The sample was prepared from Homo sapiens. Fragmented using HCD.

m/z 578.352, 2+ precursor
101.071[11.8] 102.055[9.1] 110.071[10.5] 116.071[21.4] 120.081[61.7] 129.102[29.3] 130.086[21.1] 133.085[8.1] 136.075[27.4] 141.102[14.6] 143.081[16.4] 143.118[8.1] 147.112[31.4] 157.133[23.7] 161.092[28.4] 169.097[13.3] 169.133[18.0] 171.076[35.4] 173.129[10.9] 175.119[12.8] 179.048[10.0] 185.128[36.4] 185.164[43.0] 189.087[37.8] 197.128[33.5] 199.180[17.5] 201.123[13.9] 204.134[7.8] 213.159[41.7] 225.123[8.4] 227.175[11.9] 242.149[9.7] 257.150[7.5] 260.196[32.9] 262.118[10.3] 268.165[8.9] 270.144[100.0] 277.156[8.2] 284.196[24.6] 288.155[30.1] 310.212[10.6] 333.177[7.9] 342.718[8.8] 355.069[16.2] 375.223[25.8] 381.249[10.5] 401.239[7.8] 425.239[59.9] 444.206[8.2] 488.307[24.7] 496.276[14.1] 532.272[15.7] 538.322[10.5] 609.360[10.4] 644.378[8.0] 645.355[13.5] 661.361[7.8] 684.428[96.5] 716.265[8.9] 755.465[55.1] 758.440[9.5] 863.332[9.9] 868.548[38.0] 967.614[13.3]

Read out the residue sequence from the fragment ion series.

The precursor's neutral mass is 1154.689 Da, given m/z 578.352 and charge 2+.

y ladder, starting at 19.018 for water plus a proton, read from the C-terminus:
y1 147.112: +128.094 = K
y2 260.196: +113.084 = L/I
y3 375.223: +115.027 = D
y4 488.307: +113.084 = L/I
y6 684.428: +196.121 = a gap that could be P + V
y7 755.465: +71.037 = A
y8 868.548: +113.083 = L/I
y9 967.614: +99.066 = V
From the last y ion to the intact peptide (MH+): 188.08 = a gap that could be S + T

We read the b series from the N-terminus, starting from a proton (1.007):
b2 189.087: +188.080 = a gap that could be G + M, or S + T
b3 288.155: +99.068 = V
b4 401.239: +113.084 = L/I

These steps get as far as <188.080>VLA<196.121>LDLK, leaving the gaps open. Any L could be I.

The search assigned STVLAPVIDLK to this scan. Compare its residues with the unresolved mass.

The gap of 188.080 is ST, calculated 188.080.
The gap of 196.121 is PV, calculated 196.121.
Calculated mass 1154.691 Da; observed 1154.689 Da.

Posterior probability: 0.99
Ion assignments: b3-18 at 270.144, y6 at 684.428, int. PVID at 425.239, y7 at 755.465, int. VL-28 at 185.164, int. VL at 213.159, y8 at 868.548, b2 at 189.087, int. LA at 185.128, b2-18 at 171.076, int. PV at 197.128, y2 at 260.196, y1 at 147.112, b3 at 288.155, y1-18 at 129.102, a2 at 161.092, y3 at 375.223, y4 at 488.307, int. VLA at 284.196, int. LA-28 at 157.133, y1-17 at 130.086, int. PV-28 at 169.133, int. AP-28 at 141.102, int. TV at 201.123, int. AP at 169.097, y9 at 967.614, int. TV-28 at 173.129, int. PVI at 310.212, int. VLAP at 381.249, int. PVIDL at 538.322, int. APV at 268.165, y6^2+ at 342.718, b4 at 401.239